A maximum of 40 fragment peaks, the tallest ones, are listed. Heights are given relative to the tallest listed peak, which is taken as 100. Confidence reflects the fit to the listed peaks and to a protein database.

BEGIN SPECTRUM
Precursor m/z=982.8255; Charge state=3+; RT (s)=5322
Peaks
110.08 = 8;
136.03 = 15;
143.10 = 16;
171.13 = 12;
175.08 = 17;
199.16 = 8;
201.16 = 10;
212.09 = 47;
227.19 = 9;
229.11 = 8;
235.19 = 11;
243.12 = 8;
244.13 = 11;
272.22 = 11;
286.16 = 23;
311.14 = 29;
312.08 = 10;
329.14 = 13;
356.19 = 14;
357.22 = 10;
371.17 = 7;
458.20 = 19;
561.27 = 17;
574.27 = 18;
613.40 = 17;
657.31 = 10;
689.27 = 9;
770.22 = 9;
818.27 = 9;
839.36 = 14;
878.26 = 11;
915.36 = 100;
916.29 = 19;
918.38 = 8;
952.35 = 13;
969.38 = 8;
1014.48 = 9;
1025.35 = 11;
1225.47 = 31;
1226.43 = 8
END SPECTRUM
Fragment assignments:
y1 +R	175.08
y4 +YVH	574.27
y5 +D	689.27
y6 +E	818.27
y7 +P	915.36
y7(2+)	458.20
y8 +V	1014.48
y10 +PN	1225.47
y10(2+)	613.40
b2 +GL	171.13
b3 +D	286.16
b6 +IEE	657.31
b6(2+)	329.14
b7 +L	770.22
a2	143.10
a4	371.17
immonium H	110.08
immonium Y	136.03
y7+i	916.29
y10+i	1226.43
Matches:
  GLDIEELPHVVNYELPNVPEDYVHR (confidence 99%)
Formula: C133H200N34O42
Intensity explained: 58%
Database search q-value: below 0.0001
Order taken from the database: G1-L2, I4-E6, P8-L15, P16-N17, Y22-H24

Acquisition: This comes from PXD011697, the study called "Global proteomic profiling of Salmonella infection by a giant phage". Species of origin: Salmonella phage SPN3US. Sample conditions: material: cells; medium: M9CA medium with glucose. Proteins were subjected to digestion with trypsin. Instrument | Orbitrap Fusion Lumos. MS2 resolution: low (0.5 m/z tolerance).